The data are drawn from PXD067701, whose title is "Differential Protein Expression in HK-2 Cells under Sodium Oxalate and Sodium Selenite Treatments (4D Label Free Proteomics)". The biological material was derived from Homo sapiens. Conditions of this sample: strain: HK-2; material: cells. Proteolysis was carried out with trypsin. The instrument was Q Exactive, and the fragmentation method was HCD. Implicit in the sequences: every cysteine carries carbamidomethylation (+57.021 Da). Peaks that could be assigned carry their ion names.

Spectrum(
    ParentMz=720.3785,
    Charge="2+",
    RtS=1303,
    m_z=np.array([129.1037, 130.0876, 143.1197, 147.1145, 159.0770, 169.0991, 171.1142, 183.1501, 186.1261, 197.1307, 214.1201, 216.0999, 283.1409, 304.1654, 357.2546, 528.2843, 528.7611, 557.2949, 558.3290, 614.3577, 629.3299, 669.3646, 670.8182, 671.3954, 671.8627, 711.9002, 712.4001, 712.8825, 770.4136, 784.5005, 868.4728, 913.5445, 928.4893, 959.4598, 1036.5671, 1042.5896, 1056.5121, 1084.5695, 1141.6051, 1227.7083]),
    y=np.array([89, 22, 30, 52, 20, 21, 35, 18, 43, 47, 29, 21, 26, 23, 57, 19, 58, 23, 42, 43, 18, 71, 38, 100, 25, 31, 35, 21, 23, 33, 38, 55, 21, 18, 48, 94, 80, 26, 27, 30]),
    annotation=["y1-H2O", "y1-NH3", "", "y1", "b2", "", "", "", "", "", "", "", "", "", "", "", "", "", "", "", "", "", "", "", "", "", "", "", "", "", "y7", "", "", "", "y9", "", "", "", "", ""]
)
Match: SATGSPAPTIHWSK (0.65); alternatively none of these (0.35)